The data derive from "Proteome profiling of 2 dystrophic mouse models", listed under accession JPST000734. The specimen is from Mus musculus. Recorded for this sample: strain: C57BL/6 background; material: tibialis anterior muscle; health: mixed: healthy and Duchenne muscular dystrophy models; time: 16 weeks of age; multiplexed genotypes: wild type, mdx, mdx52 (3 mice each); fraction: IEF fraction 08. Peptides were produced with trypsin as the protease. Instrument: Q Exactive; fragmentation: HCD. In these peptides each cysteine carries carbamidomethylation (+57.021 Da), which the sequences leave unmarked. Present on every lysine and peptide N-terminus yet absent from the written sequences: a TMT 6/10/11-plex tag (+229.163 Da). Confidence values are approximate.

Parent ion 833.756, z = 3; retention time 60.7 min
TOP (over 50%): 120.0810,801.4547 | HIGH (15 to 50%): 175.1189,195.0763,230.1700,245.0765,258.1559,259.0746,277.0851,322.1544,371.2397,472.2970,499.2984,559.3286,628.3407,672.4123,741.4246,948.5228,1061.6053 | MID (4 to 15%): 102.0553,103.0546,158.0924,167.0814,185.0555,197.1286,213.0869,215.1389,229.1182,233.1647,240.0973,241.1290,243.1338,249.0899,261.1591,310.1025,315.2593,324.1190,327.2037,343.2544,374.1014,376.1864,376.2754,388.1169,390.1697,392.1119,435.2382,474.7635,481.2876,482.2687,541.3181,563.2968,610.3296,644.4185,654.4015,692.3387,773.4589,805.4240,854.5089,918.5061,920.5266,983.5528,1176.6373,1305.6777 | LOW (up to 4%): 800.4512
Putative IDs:
1. IESLEFLDEM[Oxidation]ELLEQLM[Oxidation]R (prob. 99%)
Formula: C106[13C]4H180N23[15N]O37S2; Calculated monoisotopic mass: 2498.2487 Da; Intensity explained: 86%; Bond coverage: 16 of 17; From protein: Leucine carboxyl methyltransferase 1 (Lcmt1, A2RTH5); Residues: 294-311; Taxon: Mus musculus; Measured neutral mass: 2498.246 Da
Ions assigned: 120.0810: imm. F; 801.4547: b5; 948.5228: b6; 628.3407: y5-CH4SO; 175.1189: y1; 259.0746: EM[Oxidation]-H2O internal; 741.4246: y6-CH4SO; 672.4123: b4; 559.3286: b3; 499.2984: y4-CH4SO; 277.0851: EM[Oxidation] internal; 230.1700: tag ion; 258.1559: y2-CH4SO; 472.2970: b2; 1061.6053: b7; 245.0765: DE internal; 322.1544: y2; 371.2397: y3-CH4SO; 563.2968: y4; 374.1014: DEM[Oxidation]-H2O internal; 692.3387: y5; 854.5089: y7-CH4SO; 392.1119: DEM[Oxidation] internal; 435.2382: y3; 376.1864: FLD internal; 805.4240: y6; 233.1647: FL-CO internal; 343.2544: b1; 102.0553: imm. E; 243.1338: LE internal; 229.1182: LD internal; 158.0924: y1-NH3; 541.3181: b3-H2O; 1176.6373: b8; 654.4015: b4-H2O; 773.4589: a5; 390.1697: M[Oxidation]EL internal; 261.1591: FL internal; 983.5528: y8-CH4SO; 920.5266: a6; 644.4185: a4; 1305.6777: b9; 918.5061: y7; 315.2593: a1; 249.0899: EM[Oxidation]-CO internal; 215.1389: LE-CO internal